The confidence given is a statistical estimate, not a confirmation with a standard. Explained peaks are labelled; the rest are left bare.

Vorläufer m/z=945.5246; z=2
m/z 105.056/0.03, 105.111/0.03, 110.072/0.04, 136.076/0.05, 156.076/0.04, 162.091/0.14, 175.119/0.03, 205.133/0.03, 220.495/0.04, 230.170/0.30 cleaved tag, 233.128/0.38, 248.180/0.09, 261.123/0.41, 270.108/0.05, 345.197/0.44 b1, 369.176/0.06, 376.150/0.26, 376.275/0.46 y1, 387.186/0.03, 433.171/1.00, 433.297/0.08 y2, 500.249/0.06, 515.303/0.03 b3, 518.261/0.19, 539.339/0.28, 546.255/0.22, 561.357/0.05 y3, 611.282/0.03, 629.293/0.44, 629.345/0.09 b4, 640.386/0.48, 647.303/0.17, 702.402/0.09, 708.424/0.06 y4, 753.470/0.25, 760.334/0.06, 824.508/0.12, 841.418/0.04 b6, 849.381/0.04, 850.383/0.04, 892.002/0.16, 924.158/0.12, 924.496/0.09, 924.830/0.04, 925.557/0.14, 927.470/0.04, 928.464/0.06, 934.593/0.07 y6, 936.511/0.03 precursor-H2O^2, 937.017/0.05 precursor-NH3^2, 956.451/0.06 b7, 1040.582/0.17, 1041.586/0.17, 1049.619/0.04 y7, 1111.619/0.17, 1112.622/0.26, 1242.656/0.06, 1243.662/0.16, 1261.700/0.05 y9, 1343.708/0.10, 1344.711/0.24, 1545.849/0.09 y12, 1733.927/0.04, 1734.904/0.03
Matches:
1) (tmt)-DGLNPDDIIFQGK(tmt) - near certain
PTMs: a TMT 6/10/11-plex tag on the N-terminus and a TMT 6/10/11-plex tag on K13
Mass error: +2.4 ppm
Intensity explained: 21%
Cleavages seen: 9 of 12
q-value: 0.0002
Protein's organism: Oceanidesulfovibrio marinus
Measured neutral mass: 1889.035 Da

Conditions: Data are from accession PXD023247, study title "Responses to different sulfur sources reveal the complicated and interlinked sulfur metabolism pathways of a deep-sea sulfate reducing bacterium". The sample was obtained from Oceanidesulfovibrio marinus. Sample conditions: run type: fraction series; strain: CS1; material: cells. For digestion, trypsin was used. Fragmentation: HCD; instrument: Q Exactive Plus.